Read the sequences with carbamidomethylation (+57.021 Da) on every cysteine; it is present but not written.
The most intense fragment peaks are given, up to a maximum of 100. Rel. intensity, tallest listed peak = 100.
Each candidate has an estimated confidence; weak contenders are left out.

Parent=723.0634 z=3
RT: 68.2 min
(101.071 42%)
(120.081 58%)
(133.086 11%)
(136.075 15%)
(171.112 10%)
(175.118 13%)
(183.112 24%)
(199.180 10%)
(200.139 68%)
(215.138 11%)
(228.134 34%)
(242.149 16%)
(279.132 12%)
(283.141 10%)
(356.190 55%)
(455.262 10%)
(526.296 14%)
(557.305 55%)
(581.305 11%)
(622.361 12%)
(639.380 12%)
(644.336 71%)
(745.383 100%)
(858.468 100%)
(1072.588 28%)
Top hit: NLQVALEQAQTILTSPEVGR
Assignment confidence: 99%
Mods: none | Molecular formula: C93H159N27O32 | Theoretical neutral mass: 2166.1644 Da | Cleavages seen: 11 of 19 | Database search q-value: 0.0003 | Protein's organism: Mus musculus | Neutral mass: 2166.168 Da
Matched peaks: 101.071 (imm. Q); 171.112 (int(VA)); 175.118 (y(1)); 200.139 (a(2)); 215.138 (int(TI)); 228.134 (b(2)); 242.149 (int(LQ)); 356.190 (b(3)); 455.262 (b(4)); 526.296 (b(5)); 557.305 (y(5)); 622.361 (b(6)-NH3); 639.380 (b(6)); 644.336 (y(6)); 745.383 (y(7)); 858.468 (y(8)); 1072.588 (y(10))

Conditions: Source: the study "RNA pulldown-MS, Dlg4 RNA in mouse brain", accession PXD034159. Sample organism: Mus musculus. Sample details: material: brain lysate; extract: RNA pulldown eluate (biotin elution). Protease used: trypsin. The spectra were recorded on Q Exactive HF.